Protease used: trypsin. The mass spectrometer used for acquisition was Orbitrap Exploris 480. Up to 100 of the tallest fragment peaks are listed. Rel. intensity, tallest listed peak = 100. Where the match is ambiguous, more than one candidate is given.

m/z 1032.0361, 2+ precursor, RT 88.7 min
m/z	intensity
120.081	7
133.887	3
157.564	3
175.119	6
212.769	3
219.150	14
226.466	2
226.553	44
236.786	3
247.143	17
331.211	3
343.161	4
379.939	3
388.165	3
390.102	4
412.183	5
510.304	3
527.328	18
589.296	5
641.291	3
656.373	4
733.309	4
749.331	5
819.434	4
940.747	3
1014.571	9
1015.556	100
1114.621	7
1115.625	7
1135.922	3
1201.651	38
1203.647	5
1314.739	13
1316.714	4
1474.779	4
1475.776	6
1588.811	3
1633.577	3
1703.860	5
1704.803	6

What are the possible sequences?
FVIDNC[+57.0215]ISVPVYQ[+0.9840]PVGVR
Match confidence: confident, 99%

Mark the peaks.
imm F 120.081
y1+ 175.119
a2+ 219.150
b2+ 247.143
y3+ 331.211
internal-IDN 343.161
internal-NC[+57.0215]I 388.165
y5-NH3+ 510.304
y5+ 527.328
b5+ 589.296
y6+ 656.373
b6+ 749.331
y7+ 819.434
y9+ 1015.556
y10+ 1114.621
y10+ M+1 1115.625
y11+ 1201.651
y12+ 1314.739
y13+ 1474.779
y13+ M+1 1475.776
y14+ 1588.811

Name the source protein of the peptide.
Peptide ABC transporter substrate-binding protein (JM64_03080, A0A172T294, Fervidobacterium pennivorans), residues 571 to 588.